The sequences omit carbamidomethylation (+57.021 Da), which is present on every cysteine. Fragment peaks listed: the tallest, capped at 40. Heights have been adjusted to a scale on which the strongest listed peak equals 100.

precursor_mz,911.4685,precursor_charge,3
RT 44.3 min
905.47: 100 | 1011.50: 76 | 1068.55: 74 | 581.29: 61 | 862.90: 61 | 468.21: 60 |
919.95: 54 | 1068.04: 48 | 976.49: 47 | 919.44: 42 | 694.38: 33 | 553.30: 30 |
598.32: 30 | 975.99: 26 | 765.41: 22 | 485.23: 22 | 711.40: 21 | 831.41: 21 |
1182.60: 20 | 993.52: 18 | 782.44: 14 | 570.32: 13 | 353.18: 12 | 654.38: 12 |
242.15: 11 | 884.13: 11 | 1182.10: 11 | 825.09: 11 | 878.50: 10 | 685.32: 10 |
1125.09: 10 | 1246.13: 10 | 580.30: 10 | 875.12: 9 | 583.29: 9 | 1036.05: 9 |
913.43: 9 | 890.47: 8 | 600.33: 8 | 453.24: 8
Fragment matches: y15^2 862.90, y16^2 919.44, y17^2 975.99, y18^2 1011.50, y19^2 1068.04, y21^2 1182.10, y22^2 1246.13, b2 242.15, b4 485.23, b5 598.32, b6 711.40, b7 782.44, y19-CH4SO^2 1036.05, b3-NH3 353.18, b4-NH3 468.21, b5-H2O 580.30, b5-NH3 581.29, b6-NH3 694.38, b7-NH3 765.41, b8-NH3 878.50, a5 570.32, prec-H2O^3 905.47, y16^2 iso1 919.95, y17^2 iso1 976.49, y19^2 iso1 1068.55, y21^2 iso1 1182.60
Interpretation: QLQDIIAILGM(+15.99)EELSEEDKLSVSR - 90%
Elemental formula: C116H198N30O43S
Theoretical neutral mass: 2731.3950 Da
Error: -4.1 ppm
Intensity explained: 84%
Bonds covered: 8 of 23
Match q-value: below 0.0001
Observed mass: 2731.384 Da

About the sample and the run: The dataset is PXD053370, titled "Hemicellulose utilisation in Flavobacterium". Organism: Flavobacterium sp. F52. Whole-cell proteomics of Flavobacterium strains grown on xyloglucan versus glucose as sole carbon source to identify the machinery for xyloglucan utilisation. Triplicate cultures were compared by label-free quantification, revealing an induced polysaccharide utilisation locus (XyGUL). Protease used: trypsin. The instrument was Orbitrap Fusion.